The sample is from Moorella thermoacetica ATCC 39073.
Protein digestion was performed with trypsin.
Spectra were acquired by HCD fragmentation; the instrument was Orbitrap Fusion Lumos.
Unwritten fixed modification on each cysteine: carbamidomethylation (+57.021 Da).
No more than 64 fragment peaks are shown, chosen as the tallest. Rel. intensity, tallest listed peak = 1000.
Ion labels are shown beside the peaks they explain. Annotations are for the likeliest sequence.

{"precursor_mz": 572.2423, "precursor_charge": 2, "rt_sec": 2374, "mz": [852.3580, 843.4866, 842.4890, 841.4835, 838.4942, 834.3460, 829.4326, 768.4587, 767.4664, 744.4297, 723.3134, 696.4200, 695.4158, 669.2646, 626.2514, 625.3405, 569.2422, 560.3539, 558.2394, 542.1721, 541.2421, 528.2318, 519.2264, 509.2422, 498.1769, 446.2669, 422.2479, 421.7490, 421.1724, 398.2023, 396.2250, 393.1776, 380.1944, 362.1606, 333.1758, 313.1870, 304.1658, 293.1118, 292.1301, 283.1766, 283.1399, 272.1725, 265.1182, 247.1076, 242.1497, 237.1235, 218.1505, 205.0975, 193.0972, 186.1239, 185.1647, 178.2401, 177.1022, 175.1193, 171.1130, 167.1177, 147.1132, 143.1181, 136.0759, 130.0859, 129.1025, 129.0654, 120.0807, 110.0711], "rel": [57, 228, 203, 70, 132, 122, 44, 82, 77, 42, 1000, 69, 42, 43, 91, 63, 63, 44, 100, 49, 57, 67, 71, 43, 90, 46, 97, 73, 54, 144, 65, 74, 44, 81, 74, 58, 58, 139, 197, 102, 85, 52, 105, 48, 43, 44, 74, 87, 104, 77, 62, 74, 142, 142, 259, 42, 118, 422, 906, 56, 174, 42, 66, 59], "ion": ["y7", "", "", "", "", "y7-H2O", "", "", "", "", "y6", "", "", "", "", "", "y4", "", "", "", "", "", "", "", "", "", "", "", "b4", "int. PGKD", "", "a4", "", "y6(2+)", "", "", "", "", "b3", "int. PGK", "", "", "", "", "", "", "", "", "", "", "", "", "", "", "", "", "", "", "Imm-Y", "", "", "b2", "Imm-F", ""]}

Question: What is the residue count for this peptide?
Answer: 10 residues.

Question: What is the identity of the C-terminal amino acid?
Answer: Phenylalanine (F)

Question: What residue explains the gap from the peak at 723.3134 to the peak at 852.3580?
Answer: The match is glutamate (E): gap 129.0446, residue mass 129.0426.

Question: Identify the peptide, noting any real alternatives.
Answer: AGYEPGKDCF (confidence 0.98)

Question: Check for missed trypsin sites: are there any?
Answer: Cleavage was missed after K7, for a total of 1.

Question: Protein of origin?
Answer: Enolase (eno, Q2RLT8), residues 229 to 238 (shared; other genes: 1).